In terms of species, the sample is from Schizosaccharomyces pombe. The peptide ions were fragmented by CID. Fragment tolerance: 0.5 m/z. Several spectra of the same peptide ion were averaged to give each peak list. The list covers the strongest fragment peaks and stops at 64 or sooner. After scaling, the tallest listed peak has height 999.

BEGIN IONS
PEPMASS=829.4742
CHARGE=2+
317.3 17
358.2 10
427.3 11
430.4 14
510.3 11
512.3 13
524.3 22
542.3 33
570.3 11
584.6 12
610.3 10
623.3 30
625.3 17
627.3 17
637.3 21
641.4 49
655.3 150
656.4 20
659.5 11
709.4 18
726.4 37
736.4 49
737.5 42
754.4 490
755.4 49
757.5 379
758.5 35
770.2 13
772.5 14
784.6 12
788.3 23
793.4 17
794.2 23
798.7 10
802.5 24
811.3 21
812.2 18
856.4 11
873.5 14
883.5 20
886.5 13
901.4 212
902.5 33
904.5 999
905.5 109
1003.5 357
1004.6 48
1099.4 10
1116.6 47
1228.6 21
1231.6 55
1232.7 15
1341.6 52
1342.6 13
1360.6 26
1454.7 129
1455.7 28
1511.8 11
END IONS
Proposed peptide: AILEDIVFPTEIIGK [99%]
Modified residues: none | Backbone bonds with an ion: 10 of 14
Annotated peaks:
b5-H2O 524.3
b6-H2O 637.3
b6 655.3
b6 iso1 656.4
a7 726.4
b7-H2O 736.4
b7 754.4
b7 iso1 755.4
y7 757.5
y7 iso1 758.5
b8-H2O 883.5
b8 901.4
b8 iso1 902.5
y8 904.5
y8 iso1 905.5
y9 1003.5
y9 iso1 1004.6
y10 1116.6
b11 1228.6
y11 1231.6
y11 iso1 1232.7
b12 1341.6
y12 1360.6
b13 1454.7
b14 1511.8